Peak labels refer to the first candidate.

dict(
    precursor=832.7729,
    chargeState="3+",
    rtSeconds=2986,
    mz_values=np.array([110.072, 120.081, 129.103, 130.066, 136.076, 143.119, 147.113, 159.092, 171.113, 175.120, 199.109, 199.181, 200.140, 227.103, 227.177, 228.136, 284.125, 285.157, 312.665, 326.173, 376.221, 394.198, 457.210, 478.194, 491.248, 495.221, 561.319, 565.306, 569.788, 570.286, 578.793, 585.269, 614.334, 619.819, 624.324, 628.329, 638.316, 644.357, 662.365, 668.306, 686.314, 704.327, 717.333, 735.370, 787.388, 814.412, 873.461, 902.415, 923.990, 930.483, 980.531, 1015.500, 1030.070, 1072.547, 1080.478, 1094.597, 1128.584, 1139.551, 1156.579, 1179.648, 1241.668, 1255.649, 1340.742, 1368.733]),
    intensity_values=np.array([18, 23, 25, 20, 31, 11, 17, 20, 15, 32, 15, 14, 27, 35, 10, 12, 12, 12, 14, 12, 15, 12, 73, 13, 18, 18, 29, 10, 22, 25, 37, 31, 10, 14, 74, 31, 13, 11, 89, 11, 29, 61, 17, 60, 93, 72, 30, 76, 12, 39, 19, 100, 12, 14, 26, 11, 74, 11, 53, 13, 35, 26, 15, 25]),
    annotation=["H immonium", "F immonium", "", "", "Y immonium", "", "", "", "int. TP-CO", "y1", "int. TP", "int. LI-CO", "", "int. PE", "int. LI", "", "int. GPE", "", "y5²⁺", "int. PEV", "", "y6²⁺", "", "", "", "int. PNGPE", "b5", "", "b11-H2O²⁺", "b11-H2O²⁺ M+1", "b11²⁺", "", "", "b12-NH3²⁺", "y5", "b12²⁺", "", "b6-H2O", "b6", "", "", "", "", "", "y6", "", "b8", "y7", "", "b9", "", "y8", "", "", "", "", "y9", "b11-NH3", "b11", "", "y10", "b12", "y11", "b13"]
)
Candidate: RAFSVTPNGPEVLILDYPSHQR
ID confidence: firm
Molecular formula: C112H174N32O33
Calculated mass: 2495.2921 Da
Mass error: +1.9 ppm
Bond coverage: 12 of 21
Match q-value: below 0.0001
Observed mass: 2495.297 Da
Residues the ladder does not order: R1-V5, P7-N8, P10-E11, P18-Q21

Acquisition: Proteolysis was carried out with trypsin. Which fragmentation method? HCD.